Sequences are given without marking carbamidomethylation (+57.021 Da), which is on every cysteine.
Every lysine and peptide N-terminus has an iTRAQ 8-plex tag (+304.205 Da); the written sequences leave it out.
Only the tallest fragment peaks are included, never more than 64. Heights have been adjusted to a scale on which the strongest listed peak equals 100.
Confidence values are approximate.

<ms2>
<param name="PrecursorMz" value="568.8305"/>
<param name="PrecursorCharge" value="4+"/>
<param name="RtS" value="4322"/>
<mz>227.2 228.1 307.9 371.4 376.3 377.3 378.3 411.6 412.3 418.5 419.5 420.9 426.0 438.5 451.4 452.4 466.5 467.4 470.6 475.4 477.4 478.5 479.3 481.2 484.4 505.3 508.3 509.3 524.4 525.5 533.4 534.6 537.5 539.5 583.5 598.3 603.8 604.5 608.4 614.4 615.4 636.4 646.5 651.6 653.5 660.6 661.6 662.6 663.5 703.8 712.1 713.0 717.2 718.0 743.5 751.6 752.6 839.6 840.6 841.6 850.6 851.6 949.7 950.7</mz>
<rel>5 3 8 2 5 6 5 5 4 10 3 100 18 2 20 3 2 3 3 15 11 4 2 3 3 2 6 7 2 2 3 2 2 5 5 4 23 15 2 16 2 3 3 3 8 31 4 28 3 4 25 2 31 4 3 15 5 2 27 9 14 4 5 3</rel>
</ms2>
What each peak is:
ion	m/z
y(2)^2+	307.9
b(1)	418.5
b(1) isotope	419.5
y(4)^2+	420.9
b(5)^2+	426.0
y(1)	451.4
y(1) isotope	452.4
b(6)^2+	475.4
y(5)^2+	477.4
b(8)^2+	603.8
y(2)	614.4
y(2) isotope	615.4
b(3)	636.4
b(9)^2+	660.6
y(8)^2+	662.6
y(9)^2+	712.1
b(10)^2+	717.2
y(3)	743.5
b(4)	751.6
b(4) isotope	752.6
y(4)	840.6
y(4) isotope	841.6
b(5)	850.6
b(5) isotope	851.6
b(6)	949.7
b(6) isotope	950.7
Sequences that fit:
1. LFADVVQELLPEYK [secure, 99%]
Molecular formula: C93[13C]14H170N22[15N]2O29
Precursor error: -2.1 ppm
Cleavages seen: 11 of 13
From protein: DNA replication licensing factor MCM7 (Mcm7, A6KSS8)
Position in protein: 76-89
Precursor neutral mass: 2271.293 Da

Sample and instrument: The sample comes from Rattus rattus. Sample details: material: INS-1E insulinoma cells; strain: INS-1E. The proteins were cleaved with trypsin. MS instrument: LTQ Orbitrap Velos | fragmentation: CID. MS2 resolution: low (0.5 m/z tolerance).